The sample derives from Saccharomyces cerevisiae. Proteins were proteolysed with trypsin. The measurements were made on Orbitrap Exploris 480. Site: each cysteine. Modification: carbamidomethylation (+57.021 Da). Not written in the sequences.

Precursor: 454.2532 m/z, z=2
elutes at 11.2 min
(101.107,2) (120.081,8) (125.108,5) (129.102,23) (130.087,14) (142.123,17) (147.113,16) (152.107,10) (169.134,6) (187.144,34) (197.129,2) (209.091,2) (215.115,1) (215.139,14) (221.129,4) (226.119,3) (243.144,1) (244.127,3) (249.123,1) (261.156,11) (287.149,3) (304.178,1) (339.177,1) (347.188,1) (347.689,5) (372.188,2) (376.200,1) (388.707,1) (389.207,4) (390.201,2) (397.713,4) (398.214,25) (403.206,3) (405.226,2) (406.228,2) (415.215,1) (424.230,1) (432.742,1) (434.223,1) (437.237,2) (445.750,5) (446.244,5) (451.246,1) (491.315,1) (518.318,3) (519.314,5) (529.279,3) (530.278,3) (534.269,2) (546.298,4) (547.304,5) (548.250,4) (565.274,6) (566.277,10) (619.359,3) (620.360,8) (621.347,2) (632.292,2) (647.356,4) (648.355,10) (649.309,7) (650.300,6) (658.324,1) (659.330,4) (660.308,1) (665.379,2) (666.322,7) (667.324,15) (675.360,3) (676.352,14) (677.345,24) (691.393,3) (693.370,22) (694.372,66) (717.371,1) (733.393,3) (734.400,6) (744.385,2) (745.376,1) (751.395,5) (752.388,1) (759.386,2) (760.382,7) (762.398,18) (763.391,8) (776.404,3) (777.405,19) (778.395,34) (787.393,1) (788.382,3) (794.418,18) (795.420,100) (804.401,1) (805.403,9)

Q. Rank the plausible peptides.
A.
1. LTFRENK | 99%

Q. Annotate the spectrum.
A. 147.113 = y1; 261.156 = y2; 390.201 = y3; 546.298 = y4; 693.370 = y5; 347.188 = y5++; 794.418 = y6; 397.713 = y6++; 215.139 = b2; 518.318 = b4; 647.356 = b5; 129.102 = y1-H2O; 130.087 = y1-NH3; 243.144 = y2-H2O; 244.127 = y2-NH3; 372.188 = y3-H2O; 529.279 = y4-NH3; 675.360 = y5-H2O; 676.352 = y5-NH3; 776.404 = y6-H2O; 388.707 = y6-H2O++; 197.129 = b2-H2O; 187.144 = a2; 619.359 = a5; 405.226 = internal TFR; 534.269 = internal TFRE; 101.107 = imm(K); 120.081 = imm(F)